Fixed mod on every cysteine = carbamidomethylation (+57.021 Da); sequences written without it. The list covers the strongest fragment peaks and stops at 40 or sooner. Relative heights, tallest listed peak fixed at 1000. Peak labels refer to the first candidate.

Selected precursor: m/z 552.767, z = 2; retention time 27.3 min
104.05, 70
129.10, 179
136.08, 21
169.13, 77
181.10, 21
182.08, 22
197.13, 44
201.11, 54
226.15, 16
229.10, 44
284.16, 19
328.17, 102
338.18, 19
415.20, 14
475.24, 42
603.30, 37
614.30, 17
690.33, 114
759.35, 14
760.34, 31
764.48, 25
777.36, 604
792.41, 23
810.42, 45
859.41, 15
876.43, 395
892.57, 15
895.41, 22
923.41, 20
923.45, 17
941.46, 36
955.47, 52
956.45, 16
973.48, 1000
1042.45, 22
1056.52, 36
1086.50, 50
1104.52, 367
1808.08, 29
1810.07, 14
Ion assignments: 104.05 imm M | 136.08 imm Y | 169.13 internal-PV-CO | 182.08 y1 | 197.13 internal-PV | 201.11 a2 | 229.10 b2 | 284.16 internal-PVS | 328.17 b3 | 338.18 y2 | 415.20 b4 | 475.24 y3 | 603.30 y4 | 690.33 y5 | 759.35 y6-H2O | 760.34 y6-NH3 | 777.36 y6 | 859.41 y7-NH3 | 876.43 y7 | 923.45 b8 | 955.47 y8-H2O | 956.45 y8-NH3 | 973.48 y8 | 1104.52 prec
Assignment: MPVSSQHRY [99%]
Elemental formula: C47H73N15O14S
Monoisotopic mass: 1103.5182 Da
Matched intensity: 85%
Backbone bonds with an ion: 8 of 8
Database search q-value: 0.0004
Source protein: RAF proto-oncogene serine/threonine-protein kinase (RAF1, P04049)
Location: 224-232
Residues whose order the peaks leave open: none

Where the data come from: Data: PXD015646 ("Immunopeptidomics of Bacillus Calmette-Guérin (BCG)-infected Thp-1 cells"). PMA-differentiated THP-1 cells infected with BCG-GFP; lysis, immunoprecipitation with W6/32 (HLA class I), acid elution, RP-HPLC cleanup into two pooled fractions (odd/even); nanoLC-MS/MS on Orbitrap Fusion Lumos, HCD, searched with no enzyme specificity. Recorded for this sample: organism: Homo sapiens infected with Mycobacterium bovis BCG; strain: THP-1; material: macrophage-like cells (PMA-differentiated); treatment: infection with BCG-GFP; extract: HLA class I-bound peptides (W6/32 immunoprecipitation); fraction: pooled odd HPLC fractions. Keep in mind that nobody digested this sample with a protease before measuring it. The data come from Orbitrap Fusion Lumos.